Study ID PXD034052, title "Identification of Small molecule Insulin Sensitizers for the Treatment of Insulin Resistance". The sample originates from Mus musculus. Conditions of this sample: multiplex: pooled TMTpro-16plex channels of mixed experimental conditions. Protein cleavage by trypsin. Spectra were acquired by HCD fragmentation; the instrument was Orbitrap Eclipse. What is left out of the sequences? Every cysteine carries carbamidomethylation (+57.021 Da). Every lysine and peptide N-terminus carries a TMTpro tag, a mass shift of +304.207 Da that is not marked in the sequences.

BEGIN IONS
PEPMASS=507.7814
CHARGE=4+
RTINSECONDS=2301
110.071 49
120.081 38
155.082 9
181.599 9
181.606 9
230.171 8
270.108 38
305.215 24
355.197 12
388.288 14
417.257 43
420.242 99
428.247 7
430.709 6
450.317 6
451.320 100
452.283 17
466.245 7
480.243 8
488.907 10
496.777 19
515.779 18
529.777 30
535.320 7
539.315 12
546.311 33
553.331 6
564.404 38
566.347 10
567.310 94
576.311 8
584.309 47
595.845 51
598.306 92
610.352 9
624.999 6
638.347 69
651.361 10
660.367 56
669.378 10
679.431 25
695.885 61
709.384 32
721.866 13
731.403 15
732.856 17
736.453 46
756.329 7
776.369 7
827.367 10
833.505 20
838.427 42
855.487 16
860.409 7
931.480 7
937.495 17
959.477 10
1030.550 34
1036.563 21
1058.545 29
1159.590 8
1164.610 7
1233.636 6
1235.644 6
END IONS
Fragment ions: nothing assigned
What it could be: no peptide assigned